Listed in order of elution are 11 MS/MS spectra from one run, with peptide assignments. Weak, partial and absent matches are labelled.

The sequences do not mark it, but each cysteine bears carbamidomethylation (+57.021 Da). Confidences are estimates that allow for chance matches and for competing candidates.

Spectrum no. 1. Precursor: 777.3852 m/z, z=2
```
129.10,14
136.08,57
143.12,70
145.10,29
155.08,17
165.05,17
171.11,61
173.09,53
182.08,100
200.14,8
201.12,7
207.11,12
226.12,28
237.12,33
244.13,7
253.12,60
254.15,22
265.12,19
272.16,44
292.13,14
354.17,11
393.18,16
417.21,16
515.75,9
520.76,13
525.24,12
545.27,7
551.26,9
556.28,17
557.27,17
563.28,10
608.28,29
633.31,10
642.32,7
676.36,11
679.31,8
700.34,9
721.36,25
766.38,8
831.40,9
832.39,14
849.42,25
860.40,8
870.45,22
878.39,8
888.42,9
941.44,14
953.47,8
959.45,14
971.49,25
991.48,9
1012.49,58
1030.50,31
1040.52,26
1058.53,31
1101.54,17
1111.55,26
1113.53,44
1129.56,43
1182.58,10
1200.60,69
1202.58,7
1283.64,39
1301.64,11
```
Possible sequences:
1. AVTYQLGHTSAATAY 0.99
Ion assignments: y1 = 182.08 | a2 = 143.12 | b12 = 1200.60 | b2 = 171.11 | y2 = 253.12 | Imm-Y = 136.08 | int. AT = 173.09 | b3 = 272.16 | b11 = 1129.56 | b13-H2O = 1283.64 | int. TY-CO = 237.12 | b10 = 1058.53 | int. AT-CO = 145.10 | int. AAT-H2O = 226.12 | b11-H2O = 1111.55 | b10-H2O = 1040.52 | b9 = 971.49 | b3-H2O = 254.15 | b8 = 870.45 | int. TY = 265.12 | b11-H2O++ = 556.28 | int. AT-H2O = 155.08 | b4-H2O = 417.21 | int. TYQ = 393.18 | int. YQ = 292.13 | b10-H2O++ = 520.76 | y3 = 354.17 | b6 = 676.36 | b13 = 1301.64 | b5 = 563.28 | y10 = 991.48 | int. VT = 201.12 | int. AAT = 244.13 | b13-H2O++ = 642.32 | b5-H2O = 545.27

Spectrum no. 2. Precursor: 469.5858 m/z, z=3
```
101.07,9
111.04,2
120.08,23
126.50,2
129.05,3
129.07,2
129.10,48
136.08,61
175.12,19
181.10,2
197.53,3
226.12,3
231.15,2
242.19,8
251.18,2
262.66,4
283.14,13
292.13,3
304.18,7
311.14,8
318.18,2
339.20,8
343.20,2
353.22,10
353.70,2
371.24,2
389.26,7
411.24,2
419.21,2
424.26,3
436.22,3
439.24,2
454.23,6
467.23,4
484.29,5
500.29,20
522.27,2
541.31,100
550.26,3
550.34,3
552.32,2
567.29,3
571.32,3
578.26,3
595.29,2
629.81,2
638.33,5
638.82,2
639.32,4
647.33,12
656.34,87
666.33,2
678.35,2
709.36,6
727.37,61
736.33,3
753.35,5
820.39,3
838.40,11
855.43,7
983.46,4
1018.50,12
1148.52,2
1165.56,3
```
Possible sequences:
1. IKFYQADGN[-17.0265]VLR 0.65
Ion assignments: y5 = 541.31 | y6 = 656.34 | Imm-Y = 136.08 | y7 = 727.37 | Imm-F = 120.08 | y1 = 175.12 | int. FY-CO = 283.14 | y11++ = 647.33 | y9 = 1018.50 | y8-NH3 = 838.40 | Imm-Q = 101.07 | b2 = 242.19 | int. FY = 311.14 | b3 = 389.26 | y8 = 855.43 | y7-H2O = 709.36 | y6-H2O = 638.33 | y4 = 484.29 | y6-NH3 = 639.32 | y10 = 1165.56 | int. KFYQ = 567.29 | int. YQ = 292.13 | y11-NH3++ = 638.82 | y8-H2O++ = 419.21 | y10-NH3 = 1148.52 | b4 = 552.32 | b3-H2O = 371.24

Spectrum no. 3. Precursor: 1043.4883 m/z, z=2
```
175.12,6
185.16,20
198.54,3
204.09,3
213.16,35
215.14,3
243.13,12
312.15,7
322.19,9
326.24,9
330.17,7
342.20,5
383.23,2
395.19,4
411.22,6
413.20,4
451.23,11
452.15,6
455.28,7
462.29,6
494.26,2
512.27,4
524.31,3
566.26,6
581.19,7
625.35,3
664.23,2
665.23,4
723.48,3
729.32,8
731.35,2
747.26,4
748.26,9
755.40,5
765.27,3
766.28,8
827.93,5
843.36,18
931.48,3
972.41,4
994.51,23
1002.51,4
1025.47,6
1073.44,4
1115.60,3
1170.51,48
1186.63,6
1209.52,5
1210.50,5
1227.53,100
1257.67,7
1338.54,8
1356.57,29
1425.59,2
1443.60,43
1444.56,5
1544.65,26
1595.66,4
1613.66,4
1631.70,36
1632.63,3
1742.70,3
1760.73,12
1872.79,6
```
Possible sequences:
1. IVIESTSEGPTENYDEFR 0.99
Ion assignments: y10 = 1227.53 | y9 = 1170.51 | y12 = 1443.60 | y14 = 1631.70 | b2 = 213.16 | y11 = 1356.57 | y13 = 1544.65 | a2 = 185.16 | y6 = 843.36 | y15 = 1760.73 | int. IE = 243.13 | y3 = 451.23 | b3 = 326.24 | y2 = 322.19 | y5 = 729.32 | b4 = 455.28 | int. IES = 330.17 | int. IES-H2O = 312.15 | y4 = 566.26 | y1 = 175.12 | int. VIE = 342.20 | y10-H2O = 1209.52 | y10-NH3 = 1210.50 | y8 = 1073.44 | y14-H2O = 1613.66 | y7 = 972.41 | b5-H2O = 524.31 | y15-H2O = 1742.70 | int. IE-CO = 215.14 | b6-H2O = 625.35 | y12-H2O = 1425.59

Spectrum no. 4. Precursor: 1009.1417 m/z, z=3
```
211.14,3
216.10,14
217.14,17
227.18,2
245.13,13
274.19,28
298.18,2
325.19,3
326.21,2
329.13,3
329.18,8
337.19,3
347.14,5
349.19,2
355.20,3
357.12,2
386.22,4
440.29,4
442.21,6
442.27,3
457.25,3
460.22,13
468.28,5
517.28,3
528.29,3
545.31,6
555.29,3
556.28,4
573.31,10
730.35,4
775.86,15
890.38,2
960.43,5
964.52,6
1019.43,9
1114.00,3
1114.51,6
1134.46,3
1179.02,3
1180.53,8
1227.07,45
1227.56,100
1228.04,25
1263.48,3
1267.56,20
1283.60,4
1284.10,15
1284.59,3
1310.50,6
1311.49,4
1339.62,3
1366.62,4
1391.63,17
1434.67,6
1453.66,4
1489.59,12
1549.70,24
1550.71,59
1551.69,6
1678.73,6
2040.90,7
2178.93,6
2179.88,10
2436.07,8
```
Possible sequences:
1. LMSQLPESVRPGLGAPEEDEDEEQDVR 0.90
Ion assignments: y22++ = 1227.07 | y2 = 274.19 | a2 = 217.14 | b4 = 460.22 | b2 = 245.13 | y12 = 1489.59 | b5 = 573.31 | y8 = 1019.43 | y22-NH3 = 2436.07 | int. SQL = 329.18 | y18 = 2040.90 | b4-H2O = 442.21 | a5 = 545.31 | int. MSQ = 347.14 | y23++ = 1283.60 | b5-NH3 = 556.28 | y9 = 1134.46 | y20++ = 1114.00 | y10 = 1263.48 | int. PGLG = 325.19 | y4 = 517.28 | int. MSQ-H2O = 329.13 | b5-H2O = 555.29 | y7 = 890.38

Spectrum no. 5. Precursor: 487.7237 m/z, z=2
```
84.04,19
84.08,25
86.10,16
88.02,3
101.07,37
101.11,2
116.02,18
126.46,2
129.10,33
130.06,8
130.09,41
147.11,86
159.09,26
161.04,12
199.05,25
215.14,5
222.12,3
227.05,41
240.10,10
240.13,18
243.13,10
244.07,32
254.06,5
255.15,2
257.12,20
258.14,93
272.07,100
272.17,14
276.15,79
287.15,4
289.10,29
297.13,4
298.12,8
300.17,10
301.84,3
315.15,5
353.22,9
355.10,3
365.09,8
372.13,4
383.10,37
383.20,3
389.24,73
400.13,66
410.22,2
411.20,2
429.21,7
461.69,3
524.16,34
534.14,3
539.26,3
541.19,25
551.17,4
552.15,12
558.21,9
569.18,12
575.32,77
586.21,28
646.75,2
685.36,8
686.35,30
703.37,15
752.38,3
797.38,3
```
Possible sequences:
1. CQ[-17.0265]QWLEK 0.75
Ion assignments: b2 = 272.07 | y2-H2O = 258.14 | y1 = 147.11 | y2 = 276.15 | y4 = 575.32 | y3 = 389.24 | b3 = 400.13 | y1-NH3 = 130.09 | Imm-Q = 101.07 | b3-NH3 = 383.10 | y1-H2O = 129.10 | a2 = 244.07 | y5-NH3 = 686.35 | b4 = 586.21 | Imm-W = 159.09 | Imm-K-NH3 = 84.08 | Imm-E-H2O = 84.04 | Imm-L/I = 86.10 | y5 = 703.37 | int. WL-CO = 272.17 | b4-NH3 = 569.18 | int. WL = 300.17 | int. Q[-17.0265]Q = 240.10 | int. LE = 243.13 | a4 = 558.21 | y5-H2O = 685.36 | int. WLE = 429.21 | b2-H2O = 254.06 | int. LE-CO = 215.14 | int. QW = 315.15 | int. QW-CO = 287.15 | a3 = 372.13 | y6-NH3 = 797.38 | int. Q[-17.0265]QWL = 539.26 | int. WLE-H2O = 411.20 | Imm-K = 101.11

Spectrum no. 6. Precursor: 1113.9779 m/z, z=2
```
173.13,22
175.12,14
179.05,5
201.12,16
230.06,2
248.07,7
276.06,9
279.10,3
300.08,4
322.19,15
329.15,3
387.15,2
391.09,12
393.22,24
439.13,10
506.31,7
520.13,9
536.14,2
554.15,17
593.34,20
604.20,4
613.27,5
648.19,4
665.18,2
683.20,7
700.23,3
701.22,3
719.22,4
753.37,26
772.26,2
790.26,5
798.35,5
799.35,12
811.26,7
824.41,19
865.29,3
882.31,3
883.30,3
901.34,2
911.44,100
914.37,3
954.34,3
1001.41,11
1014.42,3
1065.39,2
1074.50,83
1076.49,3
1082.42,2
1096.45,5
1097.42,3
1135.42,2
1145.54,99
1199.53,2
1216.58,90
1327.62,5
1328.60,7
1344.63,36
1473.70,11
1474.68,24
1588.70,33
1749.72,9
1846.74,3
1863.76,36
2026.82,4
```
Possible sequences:
1. SLYN[+0.9840]CDEQAAYSACSLAFR 0.95
Ion assignments: y8 = 911.44 | y10 = 1145.54 | y11 = 1216.58 | y9 = 1074.50 | y12 = 1344.63 | y16 = 1863.76 | y14 = 1588.70 | y6 = 753.37 | y3 = 393.22 | a2 = 173.13 | y5 = 593.34 | y7 = 824.41 | int. YN[+0.9840]CD = 554.15 | b2 = 201.12 | y2 = 322.19 | y1 = 175.12 | int. N[+0.9840]CD = 391.09 | int. YN[+0.9840]C = 439.13 | int. N[+0.9840]C = 276.06 | int. N[+0.9840]CDE = 520.13 | y4 = 506.31 | int. CS = 248.07 | y12-NH3 = 1327.62 | y17 = 2026.82 | int. YN[+0.9840] = 279.10 | int. EQA = 329.15 | y16-NH3 = 1846.74 | b9-NH3 = 1065.39 | b9 = 1082.42 | int. CS-H2O = 230.06

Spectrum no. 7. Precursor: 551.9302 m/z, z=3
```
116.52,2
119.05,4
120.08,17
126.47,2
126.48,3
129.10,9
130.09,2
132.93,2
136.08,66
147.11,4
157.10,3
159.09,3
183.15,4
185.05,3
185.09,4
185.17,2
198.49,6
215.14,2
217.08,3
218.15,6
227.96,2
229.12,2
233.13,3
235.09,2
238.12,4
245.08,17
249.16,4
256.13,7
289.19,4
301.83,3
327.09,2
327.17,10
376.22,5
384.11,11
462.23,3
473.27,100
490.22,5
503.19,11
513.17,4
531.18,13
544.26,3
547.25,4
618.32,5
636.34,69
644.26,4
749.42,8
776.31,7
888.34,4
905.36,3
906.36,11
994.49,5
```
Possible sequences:
1. NN[+0.9840]GGGFLDEIYPSAAK 0.90
Ion assignments: y5 = 473.27 | y6 = 636.34 | Imm-Y = 136.08 | int. DE = 245.08 | Imm-F = 120.08 | b6-NH3 = 531.18 | b5-NH3 = 384.11 | int. PSAA = 327.17 | y1-H2O = 129.10 | y7 = 749.42 | b8 = 776.31 | int. PSA = 256.13 | y2 = 218.15 | y4 = 376.22 | y6-H2O = 618.32 | y1 = 147.11 | int. PSA-H2O = 238.12 | b7-NH3 = 644.26 | y3 = 289.19 | b9-NH3 = 888.34 | int. PS = 185.09 | b9 = 905.36 | int. PS-CO = 157.10 | int. DE-CO = 217.08 | b4-NH3 = 327.09 | int. LD = 229.12 | y1-NH3 = 130.09

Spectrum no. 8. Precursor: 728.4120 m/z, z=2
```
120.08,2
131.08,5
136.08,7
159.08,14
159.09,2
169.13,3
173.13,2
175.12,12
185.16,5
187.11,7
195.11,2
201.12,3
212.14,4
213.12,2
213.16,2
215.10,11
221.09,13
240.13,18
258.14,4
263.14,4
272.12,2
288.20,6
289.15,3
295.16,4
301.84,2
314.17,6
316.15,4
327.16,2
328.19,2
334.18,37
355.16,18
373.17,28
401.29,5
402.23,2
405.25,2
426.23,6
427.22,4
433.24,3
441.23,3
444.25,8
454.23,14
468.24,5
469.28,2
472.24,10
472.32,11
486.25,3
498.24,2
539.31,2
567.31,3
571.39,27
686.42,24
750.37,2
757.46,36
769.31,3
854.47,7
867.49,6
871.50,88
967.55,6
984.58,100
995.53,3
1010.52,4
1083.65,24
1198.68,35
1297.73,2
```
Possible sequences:
1. GTVDVLNADVALLR 0.99
Ion assignments: y9 = 984.58 | y8 = 871.50 | y7 = 757.46 | y11 = 1198.68 | b4 = 373.17 | y5 = 571.39 | y6 = 686.42 | y10 = 1083.65 | b4-H2O = 355.16 | b3-H2O = 240.13 | b2 = 159.08 | b5-H2O = 454.23 | y1 = 175.12 | int. VD = 215.10 | y4 = 472.32 | b5 = 472.24 | a5 = 444.25 | y8-NH3 = 854.47 | int. VD-CO = 187.11 | y9-NH3 = 967.55 | y2 = 288.20 | int. VDV = 314.17 | int. VL-CO = 185.16 | y3 = 401.29 | a2 = 131.08 | b3 = 258.14 | int. TVD = 316.15 | b6-H2O = 567.31 | int. TV = 201.12 | y12 = 1297.73 | int. VL = 213.16 | int. DVL = 328.19 | int. TV-CO = 173.13

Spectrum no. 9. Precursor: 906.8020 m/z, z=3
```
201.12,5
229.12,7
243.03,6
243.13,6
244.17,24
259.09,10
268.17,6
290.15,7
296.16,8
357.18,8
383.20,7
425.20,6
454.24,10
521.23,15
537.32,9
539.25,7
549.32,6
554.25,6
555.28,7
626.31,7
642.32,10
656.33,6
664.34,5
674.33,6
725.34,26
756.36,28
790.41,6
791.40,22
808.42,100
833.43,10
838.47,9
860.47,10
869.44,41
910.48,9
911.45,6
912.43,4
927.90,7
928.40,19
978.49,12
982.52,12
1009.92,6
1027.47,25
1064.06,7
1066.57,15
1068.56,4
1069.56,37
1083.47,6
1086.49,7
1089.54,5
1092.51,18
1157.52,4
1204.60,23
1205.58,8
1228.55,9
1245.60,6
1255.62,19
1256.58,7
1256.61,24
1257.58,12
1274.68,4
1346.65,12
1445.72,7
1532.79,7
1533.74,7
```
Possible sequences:
1. APTPDLNVPPSSSTVSVSIINSTANIH 0.90
Ion assignments: b8 = 808.42 | y8 = 869.44 | y10 = 1069.56 | y7 = 756.36 | b8-NH3 = 791.40 | b14-H2O = 1346.65 | y9 = 982.52 | y6 = 642.32 | y4 = 454.24 | int. PTP = 296.16 | y5 = 555.28 | b16-H2O = 1532.79 | y3 = 383.20 | b15-H2O = 1445.72 | int. DL = 229.12 | b16-NH3 = 1533.74 | b8-H2O = 790.41 | b13-H2O = 1245.60 | b11 = 1089.54 | int. TV = 201.12

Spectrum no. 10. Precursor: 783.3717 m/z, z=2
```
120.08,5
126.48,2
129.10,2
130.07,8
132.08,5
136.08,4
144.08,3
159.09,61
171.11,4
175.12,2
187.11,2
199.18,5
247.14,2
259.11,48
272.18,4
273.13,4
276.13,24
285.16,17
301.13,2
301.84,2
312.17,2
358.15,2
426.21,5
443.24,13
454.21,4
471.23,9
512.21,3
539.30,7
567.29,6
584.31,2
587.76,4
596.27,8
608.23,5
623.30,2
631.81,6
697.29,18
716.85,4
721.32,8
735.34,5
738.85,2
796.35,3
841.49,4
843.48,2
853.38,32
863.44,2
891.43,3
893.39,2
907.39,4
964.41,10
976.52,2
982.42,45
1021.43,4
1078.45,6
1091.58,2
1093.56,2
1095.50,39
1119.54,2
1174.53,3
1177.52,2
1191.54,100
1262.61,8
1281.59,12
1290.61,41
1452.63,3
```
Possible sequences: no confident match

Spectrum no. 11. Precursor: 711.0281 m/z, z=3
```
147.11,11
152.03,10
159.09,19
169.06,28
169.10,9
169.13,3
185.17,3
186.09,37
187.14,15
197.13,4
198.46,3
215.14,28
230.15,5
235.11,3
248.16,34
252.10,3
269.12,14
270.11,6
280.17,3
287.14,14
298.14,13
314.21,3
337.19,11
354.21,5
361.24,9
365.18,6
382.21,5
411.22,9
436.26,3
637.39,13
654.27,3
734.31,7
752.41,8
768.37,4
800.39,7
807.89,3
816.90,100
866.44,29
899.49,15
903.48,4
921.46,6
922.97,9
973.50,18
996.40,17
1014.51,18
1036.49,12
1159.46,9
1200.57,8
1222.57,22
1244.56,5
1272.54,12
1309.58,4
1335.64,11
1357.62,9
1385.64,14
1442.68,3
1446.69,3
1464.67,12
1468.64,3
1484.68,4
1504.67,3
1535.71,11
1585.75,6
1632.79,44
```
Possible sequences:
1. GQTLVPAELWDFDYLITK and a sodium ion in place of a proton (+21.982 Da), position not fixed by the fragments 0.90
Ion assignments: y13++ = 816.90 | y13 = 1632.79 | b2 = 186.09 | y2 = 248.16 | y14++ = 866.44 | int. TL = 215.14 | b2-NH3 = 169.06 | y9 = 1222.57 | Imm-W = 159.09 | y16++ = 973.50 | y7 = 899.49 | int. TL-CO = 187.14 | b3-H2O = 269.12 | b3 = 287.14 | y5 = 637.39 | int. PAE = 298.14 | y8 = 1036.49 | y11 = 1464.67 | y10 = 1335.64 | y12 = 1535.71 | y15++ = 922.97 | y3 = 361.24 | int. PAEL = 411.22 | int. PA = 169.10 | y6 = 752.41 | int. PAELWD[+21.9819] = 734.31 | b3-NH3 = 270.11 | b4-H2O = 382.21 | y2-H2O = 230.15 | y12++ = 768.37 | int. VP = 197.13 | y13-H2O++ = 807.89 | y11-H2O = 1446.69 | int. VP-CO = 169.13 | int. TLV = 314.21

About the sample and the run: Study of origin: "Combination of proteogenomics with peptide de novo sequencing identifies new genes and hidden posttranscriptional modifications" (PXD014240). This sample is of Sordaria macrospora origin. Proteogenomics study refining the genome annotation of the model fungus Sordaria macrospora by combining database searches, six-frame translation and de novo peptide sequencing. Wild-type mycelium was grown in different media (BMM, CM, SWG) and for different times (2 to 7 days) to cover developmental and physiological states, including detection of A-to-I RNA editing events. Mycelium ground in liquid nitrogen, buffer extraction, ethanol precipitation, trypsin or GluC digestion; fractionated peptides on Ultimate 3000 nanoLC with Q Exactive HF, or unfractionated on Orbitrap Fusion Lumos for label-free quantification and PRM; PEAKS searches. Sample conditions: strain: R19027 (wild type); genotype: wild type; genome: PRJNA391581; material: mycelium; time: 7 days; medium: BMM liquid medium; method: trypsin digestion, pH 8. Protein digestion was performed with trypsin.